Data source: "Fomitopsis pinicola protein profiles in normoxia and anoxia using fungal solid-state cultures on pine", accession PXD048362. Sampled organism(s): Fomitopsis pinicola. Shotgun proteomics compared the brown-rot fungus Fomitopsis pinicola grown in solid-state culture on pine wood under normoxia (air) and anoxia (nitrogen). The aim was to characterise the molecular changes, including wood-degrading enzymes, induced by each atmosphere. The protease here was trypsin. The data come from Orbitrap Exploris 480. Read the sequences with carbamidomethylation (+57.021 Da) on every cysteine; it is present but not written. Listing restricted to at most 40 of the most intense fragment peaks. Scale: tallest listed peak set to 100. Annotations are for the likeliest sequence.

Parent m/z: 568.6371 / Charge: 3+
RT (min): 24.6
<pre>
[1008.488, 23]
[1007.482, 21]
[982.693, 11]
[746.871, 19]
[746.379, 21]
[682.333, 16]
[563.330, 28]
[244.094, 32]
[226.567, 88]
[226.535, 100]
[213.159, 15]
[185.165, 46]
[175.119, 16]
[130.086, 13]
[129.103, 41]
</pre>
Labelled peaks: [(563.330, "y(4)"), (1007.482, "y(8)"), (746.379, "y(12)++"), (213.159, "b(2)"), (129.103, "y(1)-H2O"), (130.086, "y(1)-NH3"), (185.165, "a(2)"), (1008.488, "y(8) 13C")]
First choice: IVNELKDEAEPYRK
P(correct): 60%
Not ruled out: none close
Measured neutral mass: 1702.889 Da